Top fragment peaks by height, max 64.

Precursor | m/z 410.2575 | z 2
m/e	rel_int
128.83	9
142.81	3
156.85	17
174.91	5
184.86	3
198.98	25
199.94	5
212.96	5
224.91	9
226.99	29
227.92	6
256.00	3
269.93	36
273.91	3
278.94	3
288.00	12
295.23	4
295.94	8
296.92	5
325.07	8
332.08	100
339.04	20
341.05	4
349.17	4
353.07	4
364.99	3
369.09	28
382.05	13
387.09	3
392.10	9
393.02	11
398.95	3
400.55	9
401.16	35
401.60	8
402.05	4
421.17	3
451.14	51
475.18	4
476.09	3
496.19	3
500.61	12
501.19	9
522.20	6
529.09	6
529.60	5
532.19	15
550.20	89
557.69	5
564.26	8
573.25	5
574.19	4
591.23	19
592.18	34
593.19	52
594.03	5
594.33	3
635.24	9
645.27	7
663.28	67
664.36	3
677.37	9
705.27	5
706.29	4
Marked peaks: 174.91 is y1 | 288.00 is y2 | 451.14 is y3 | 550.20 is y4 | 663.28 is y5 | 332.08 is y5²⁺ | 269.93 is b3 | 369.09 is b4 | 532.19 is b5 | 645.27 is b6 | 128.83 is a2 | 401.16 is precursor-H2O²⁺ | 664.36 is y5 M+1
Candidates, best first: {"GVIVYLR": "very strong, 99%"}
Modified residues: none | Molecular formula: C39H66N10O9 | Mass error: -1.2 ppm | Cleavages seen: 5 of 6 | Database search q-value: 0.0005 | Observed mass: 818.500 Da | Residues the ladder does not order: G1-V2

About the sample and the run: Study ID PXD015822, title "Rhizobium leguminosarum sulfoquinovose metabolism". Species: Rhizobium cf. leguminosarum. Sample conditions: material: whole cell lysate; treatment: sulfoquinovose. Protein digestion was performed with trypsin. Fragmentation was carried out by CID, with LTQ Orbitrap Elite as the instrument. Fragments were measured at unit resolution, so match them within 0.5 m/z.